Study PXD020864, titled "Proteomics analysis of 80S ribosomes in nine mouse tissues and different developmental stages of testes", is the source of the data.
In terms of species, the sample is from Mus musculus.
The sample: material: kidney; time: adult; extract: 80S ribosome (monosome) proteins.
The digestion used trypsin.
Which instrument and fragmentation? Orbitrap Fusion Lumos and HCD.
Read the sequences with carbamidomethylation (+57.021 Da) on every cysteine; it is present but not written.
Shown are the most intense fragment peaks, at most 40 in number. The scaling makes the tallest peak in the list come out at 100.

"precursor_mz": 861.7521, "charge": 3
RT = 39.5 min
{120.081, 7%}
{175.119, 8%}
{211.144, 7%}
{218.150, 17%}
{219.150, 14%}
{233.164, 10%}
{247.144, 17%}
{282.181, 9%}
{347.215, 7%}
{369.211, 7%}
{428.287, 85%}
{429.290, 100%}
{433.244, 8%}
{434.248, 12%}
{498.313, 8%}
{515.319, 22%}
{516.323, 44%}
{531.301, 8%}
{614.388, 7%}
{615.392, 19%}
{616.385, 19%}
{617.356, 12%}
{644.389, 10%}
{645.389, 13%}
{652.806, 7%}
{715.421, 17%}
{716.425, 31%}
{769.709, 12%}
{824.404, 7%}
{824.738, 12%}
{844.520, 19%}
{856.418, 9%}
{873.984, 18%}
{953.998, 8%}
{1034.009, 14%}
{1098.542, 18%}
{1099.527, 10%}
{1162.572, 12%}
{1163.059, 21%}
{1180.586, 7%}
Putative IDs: unknown